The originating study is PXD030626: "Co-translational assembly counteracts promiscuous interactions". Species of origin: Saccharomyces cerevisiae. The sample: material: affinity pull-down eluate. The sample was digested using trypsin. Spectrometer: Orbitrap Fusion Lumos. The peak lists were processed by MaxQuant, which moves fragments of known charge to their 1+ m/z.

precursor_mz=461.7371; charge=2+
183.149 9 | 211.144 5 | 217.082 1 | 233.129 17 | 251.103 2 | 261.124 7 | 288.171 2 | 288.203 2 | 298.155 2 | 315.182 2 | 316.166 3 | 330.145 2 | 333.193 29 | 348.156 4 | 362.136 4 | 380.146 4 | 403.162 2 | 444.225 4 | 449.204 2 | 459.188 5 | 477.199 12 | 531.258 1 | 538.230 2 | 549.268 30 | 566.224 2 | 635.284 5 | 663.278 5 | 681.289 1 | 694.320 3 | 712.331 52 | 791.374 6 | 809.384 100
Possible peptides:
- LPYSEWK 0.99
Modifications: none; Formula: C45H63N9O12; Share of listed intensity explained: 93%; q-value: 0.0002; Observed mass: 921.460 Da; Residues whose order the peaks leave open: S4-E5, W6-K7
Peak labels:
809.38	y6
712.33	y5
549.27	y4
333.19	y2
233.13	int(PY-CO)
477.20	int(PYSE)
183.15	a2
261.12	int(PY)
791.37	y6-H2O
663.28	int(PYSEW)
211.14	b2
380.15	int(YSE)
444.23	y3-H2O
348.16	y5-NH3(2+)
362.14	int(YSE-H2O)
694.32	y5-H2O
316.17	y2-NH3
403.16	int(SEW)
315.18	y2-H2O
566.22	int(YSEW)
251.10	int(YS)
217.08	int(SE)
531.26	y4-H2O